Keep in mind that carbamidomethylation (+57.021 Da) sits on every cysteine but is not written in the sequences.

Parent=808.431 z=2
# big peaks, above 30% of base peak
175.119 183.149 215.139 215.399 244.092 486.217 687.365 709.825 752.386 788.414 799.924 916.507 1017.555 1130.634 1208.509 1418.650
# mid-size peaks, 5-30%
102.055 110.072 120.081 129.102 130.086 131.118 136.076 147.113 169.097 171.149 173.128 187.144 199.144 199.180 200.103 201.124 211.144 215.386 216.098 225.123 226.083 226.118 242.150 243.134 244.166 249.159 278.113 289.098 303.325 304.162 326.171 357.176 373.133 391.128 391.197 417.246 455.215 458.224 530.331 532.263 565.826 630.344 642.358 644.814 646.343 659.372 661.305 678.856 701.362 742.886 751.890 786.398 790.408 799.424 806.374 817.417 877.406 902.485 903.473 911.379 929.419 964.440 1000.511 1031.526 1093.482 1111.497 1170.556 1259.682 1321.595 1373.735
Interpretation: IENELTKEEILER - near certain, 99%
Chemical formula: C69H118N18O26; Theoretical neutral mass: 1614.8465 Da; Intensity explained: 46%; Bond coverage: 12 of 12; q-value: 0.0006; Order not shown by the fragments: none
Annotated peaks: y1 175.119 | y2 304.162 | y3 417.246 | y4 530.331 | y5 659.372 | y6 788.414 | y7 916.507 | y8 1017.555 | y9 1130.634 | y9++ 565.826 | y10 1259.682 | y10++ 630.344 | y11 1373.735 | y11++ 687.365 | y12++ 751.890 | b2 243.134 | b3 357.176 | b4 486.217 | y11-NH3++ 678.856 | y12-H2O++ 742.886 | b2-H2O 225.123 | a2 215.139 | a4 458.224 | parent-H2O++ 799.424 | internal EN-CO 216.098 | internal EN-H2O 226.083 | internal EN 244.092 | internal ENE 373.133 | imm E 102.055 | y12++ M+1 752.386 | parent-H2O++ M+1 799.924

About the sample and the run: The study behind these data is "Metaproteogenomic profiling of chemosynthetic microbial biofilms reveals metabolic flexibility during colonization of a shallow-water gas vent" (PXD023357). Digestion enzyme: trypsin.